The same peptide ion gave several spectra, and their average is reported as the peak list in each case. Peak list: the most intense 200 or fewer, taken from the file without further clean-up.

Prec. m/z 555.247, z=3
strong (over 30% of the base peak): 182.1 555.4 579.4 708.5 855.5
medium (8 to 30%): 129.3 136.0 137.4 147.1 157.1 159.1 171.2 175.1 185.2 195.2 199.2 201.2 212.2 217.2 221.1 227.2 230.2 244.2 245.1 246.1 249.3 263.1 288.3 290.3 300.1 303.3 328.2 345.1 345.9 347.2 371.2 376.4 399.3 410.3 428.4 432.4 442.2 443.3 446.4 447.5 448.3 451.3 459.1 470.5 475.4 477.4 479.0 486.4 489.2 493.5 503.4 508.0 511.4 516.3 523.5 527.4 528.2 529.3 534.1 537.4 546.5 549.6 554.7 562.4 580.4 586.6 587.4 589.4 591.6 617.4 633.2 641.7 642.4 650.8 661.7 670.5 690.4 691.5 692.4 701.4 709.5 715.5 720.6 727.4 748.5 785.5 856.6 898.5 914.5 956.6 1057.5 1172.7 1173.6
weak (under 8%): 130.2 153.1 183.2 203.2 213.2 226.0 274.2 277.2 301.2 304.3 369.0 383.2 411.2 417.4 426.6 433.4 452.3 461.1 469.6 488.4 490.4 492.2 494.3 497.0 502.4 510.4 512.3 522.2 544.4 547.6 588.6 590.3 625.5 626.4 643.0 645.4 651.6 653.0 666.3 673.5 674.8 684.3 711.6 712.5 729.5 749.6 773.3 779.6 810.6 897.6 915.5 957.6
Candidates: {"DM(ox)TQDTTFEFERK": "99%"}
Monoisotopic mass: 1662.7196 Da
Share of listed intensity explained: 23%
Cleavages seen: 11 of 12
Residues the ladder does not order: D1-M2
Marked peaks: 147.1 (y1+), 263.1 (b2+), 303.3 (y2+), 345.9 (b6-H2O++), 428.4 (y6++), 432.4 (y3+), 479.0 (y7++ or b8++), 529.3 (y8++), 562.4 (y4-NH3+), 579.4 (y4+), 580.4 (y4+ M+1), 589.4 (b5-H2O+), 650.8 (y10++), 701.4 (y11++), 708.5 (y5+), 709.5 (y5+ M+1), 855.5 (y6+), 856.6 (y6+ M+1), 956.6 (y7+), 957.6 (y7+ M+1), 1172.7 (y9+), 1173.6 (y9+ M+1)

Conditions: Sample source (organism): Zea mays. Ion dissociation was performed by HCD. Fragment masses are of low resolution, good to about 0.5 m/z.